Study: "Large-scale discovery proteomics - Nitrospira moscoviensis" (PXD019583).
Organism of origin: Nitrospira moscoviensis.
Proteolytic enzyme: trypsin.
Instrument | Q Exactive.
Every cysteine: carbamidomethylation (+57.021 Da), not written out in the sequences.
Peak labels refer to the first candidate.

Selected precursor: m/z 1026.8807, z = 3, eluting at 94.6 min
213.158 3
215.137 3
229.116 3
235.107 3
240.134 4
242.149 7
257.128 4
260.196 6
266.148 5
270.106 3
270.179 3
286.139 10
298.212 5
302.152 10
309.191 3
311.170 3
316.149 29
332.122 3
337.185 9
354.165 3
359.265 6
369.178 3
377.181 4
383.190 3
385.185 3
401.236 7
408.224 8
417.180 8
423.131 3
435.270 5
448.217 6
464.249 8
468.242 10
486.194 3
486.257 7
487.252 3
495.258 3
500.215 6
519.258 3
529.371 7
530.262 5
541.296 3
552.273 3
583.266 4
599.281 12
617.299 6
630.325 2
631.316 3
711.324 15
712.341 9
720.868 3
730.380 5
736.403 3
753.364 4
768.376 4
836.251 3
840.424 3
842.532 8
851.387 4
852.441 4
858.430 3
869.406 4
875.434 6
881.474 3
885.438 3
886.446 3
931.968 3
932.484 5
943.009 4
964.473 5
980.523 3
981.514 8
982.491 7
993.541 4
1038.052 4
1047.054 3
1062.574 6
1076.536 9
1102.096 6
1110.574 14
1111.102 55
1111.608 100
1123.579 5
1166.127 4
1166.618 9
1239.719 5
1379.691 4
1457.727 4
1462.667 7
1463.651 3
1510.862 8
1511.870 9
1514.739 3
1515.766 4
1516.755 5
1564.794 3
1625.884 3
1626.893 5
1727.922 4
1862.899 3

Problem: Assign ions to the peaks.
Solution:
260.196  y2 +LK
359.265  y3 +V
529.371  y5 +GI
842.532  y8 +LAE
1239.719  y12
1510.862  y15 +GTL
1625.884  y16 +D
943.009  y19^2 +AST
1062.574  y22^2 +PAA
1111.102  y23^2 +P
316.149  b3 +TVD
486.257  b5 +IG
617.299  b6 +M
730.380  b7 +L
858.430  b8 +Q
1123.579  b11 +PPA
1102.096  y23-H2O^2
1166.127  y24-H2O^2
468.242  b5-H2O
599.281  b6-H2O
840.424  b8-H2O
1166.618  b24-H2O^2
240.134  int PAA
266.148  int PPA
270.106  int PGD
270.179  int GIV
286.139  int DIG
302.152  int IGM
311.170  int PAAA
337.185  int PPAA
383.190  int PGDL
408.224  int PPAAA
417.180  int DIGM
495.258  int PPAAAS
583.266  int PGDLAE
1111.608  y23^2+i
1511.870  y15+i
1626.893  y16+i

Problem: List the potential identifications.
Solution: TVDIGMLQPPAAASTDGTLKPGDLAEGIVLK
P(correct): 0.99

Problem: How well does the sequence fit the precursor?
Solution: Error -3.8 ppm vs. calculated m/z 1026.8846.

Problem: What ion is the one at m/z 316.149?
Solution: At m/z 316.149: b3, corresponding to the first 3 residues (TVD), charge 1+.